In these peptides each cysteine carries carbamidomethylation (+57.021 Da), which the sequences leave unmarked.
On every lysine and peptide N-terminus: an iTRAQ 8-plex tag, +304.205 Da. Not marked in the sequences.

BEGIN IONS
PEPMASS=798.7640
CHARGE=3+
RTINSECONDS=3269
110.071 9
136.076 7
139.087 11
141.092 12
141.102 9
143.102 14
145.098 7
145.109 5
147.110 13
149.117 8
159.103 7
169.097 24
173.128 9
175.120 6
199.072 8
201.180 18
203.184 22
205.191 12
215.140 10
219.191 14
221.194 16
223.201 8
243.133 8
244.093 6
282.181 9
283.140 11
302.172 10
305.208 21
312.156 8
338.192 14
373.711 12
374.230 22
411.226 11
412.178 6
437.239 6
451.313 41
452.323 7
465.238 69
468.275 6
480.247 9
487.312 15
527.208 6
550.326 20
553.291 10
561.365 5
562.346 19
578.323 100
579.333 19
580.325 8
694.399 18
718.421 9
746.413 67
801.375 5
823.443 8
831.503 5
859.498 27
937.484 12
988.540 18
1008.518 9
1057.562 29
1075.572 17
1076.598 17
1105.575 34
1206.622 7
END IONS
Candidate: CIPALESITPANEDQK
Est. probability: 0.99
Modified residues: only the fixed ones; Theoretical neutral mass: 2393.2722 Da; Error: -0.8 ppm; Intensity explained: 61%; Bonds covered: 13 of 15; Residues whose order the peaks leave open: P3-A4, D14-Q15
Peak identities: 451.313 y1; 694.399 y3; 823.443 y4; 937.484 y5; 1008.518 y6; 1105.575 y7; 553.291 y7(2+); 1206.622 y8; 465.238 b1; 578.323 b2; 746.413 b4; 859.498 b5; 988.540 b6; 1075.572 b7; 561.365 y2-18; 562.346 y2-17; 1057.562 b7-18; 550.326 a2; 718.421 a4; 831.503 a5; 141.102 internal-PA-28; 169.097 internal-PA; 243.133 internal-LE; 244.093 internal-NE; 282.181 internal-IPA; 283.140 internal-PAN; 302.172 internal-SIT; 412.178 internal-PANE; 527.208 internal-PANED

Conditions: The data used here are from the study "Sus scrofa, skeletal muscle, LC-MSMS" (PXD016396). Taxon: Sus scrofa domesticus. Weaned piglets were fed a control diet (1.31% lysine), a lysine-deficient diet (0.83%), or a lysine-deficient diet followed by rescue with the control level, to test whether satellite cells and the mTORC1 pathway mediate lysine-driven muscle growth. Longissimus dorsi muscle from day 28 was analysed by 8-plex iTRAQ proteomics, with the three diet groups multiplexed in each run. Recorded for this sample: run type: fraction series; strain: Duroc x Landrace x Large White crossbred; material: longissimus dorsi skeletal muscle; multiplexed diets: control (1.31% lysine), lysine deficiency (0.83% lysine), lysine rescue, pooled reference; fraction: 12. The peptides result from digestion with trypsin. Setup: Orbitrap Fusion, HCD.